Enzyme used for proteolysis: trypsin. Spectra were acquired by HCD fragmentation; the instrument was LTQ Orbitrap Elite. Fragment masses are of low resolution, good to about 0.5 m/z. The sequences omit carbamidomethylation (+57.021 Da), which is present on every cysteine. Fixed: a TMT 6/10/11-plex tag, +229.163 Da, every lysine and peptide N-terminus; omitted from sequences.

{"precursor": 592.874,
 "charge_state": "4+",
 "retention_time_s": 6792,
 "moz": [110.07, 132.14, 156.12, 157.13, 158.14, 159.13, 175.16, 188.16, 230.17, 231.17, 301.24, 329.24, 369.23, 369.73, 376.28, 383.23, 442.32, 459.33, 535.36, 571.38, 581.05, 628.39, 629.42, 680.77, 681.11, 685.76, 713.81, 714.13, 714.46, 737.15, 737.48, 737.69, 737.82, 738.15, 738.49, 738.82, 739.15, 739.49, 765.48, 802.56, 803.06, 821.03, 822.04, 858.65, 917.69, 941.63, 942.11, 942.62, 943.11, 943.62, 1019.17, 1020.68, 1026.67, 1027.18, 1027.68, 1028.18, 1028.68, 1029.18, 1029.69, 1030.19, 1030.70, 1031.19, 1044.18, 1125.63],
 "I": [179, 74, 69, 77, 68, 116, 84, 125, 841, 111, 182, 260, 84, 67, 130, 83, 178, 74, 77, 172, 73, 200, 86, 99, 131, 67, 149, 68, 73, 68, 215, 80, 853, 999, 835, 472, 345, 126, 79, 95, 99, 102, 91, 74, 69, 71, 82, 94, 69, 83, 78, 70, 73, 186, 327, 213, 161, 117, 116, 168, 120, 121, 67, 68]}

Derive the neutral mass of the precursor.
With 1.00728 as the proton mass, (m/z − 1.00728) × 4 = 2367.467 Da.

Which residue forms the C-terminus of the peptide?
K (lysine).

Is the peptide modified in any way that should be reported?
No, nothing to report.

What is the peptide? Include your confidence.
VLEGHAEKEALKK (99%)

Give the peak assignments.
376.28 [y1], 917.69 [y4], 459.33 [y4(2+)], 802.56 [y8(2+)], 535.36 [y8(3+)], 581.05 [y9(3+)], 1020.68 [y12(2+)], 681.11 [y12(3+)], 329.24 [b1], 442.32 [b2], 571.38 [b3], 628.39 [b4], 765.48 [b5], 383.23 [b5(2+)], 301.24 [a1], 737.48 [a5], 110.07 [H immonium], 629.42 [b4 M+1]

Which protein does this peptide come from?
Lupus La protein homolog (Ssb, P32067), residues 304 to 316.

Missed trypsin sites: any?
The missed-cleavage count is 2, with no cut after K8 and K12.